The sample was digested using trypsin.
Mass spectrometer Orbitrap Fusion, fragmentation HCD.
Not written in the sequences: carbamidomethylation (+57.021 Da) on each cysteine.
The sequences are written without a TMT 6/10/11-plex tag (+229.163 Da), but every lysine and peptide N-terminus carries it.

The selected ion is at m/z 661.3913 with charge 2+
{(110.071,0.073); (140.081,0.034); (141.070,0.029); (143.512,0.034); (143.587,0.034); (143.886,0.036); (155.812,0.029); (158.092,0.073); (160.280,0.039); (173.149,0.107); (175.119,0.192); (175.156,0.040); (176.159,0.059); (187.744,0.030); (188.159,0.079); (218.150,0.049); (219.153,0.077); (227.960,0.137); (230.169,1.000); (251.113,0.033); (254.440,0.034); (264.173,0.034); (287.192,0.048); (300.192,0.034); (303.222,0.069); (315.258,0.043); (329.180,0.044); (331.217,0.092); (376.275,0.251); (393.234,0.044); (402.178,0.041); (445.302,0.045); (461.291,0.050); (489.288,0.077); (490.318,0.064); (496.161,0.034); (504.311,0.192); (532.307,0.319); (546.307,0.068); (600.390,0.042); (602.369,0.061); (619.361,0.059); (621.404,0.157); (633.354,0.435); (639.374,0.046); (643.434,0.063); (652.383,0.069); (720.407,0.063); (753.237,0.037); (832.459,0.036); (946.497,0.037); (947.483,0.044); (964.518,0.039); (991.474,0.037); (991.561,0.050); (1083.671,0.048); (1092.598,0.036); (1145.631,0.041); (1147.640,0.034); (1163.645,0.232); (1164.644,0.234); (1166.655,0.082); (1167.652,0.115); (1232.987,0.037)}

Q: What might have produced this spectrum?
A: TGTLTENK (prob. 99%)

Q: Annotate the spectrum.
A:
230.169 → intact tag
303.222 → a1+
331.217 → b1+
376.275 → y1+
461.291 → a3+
489.288 → b3+
490.318 → y2+
602.369 → b4+
619.361 → y3+
652.383 → prec-H2O++
720.407 → y4+
832.459 → b6+
946.497 → b7+
991.561 → y7+

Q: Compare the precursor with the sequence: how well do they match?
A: The m/z should be 661.3900 in theory, so the error is +1.9 ppm.

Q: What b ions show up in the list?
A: b1, b3, b4, b6 and b7.

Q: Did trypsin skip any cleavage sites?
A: Missed sites: 0.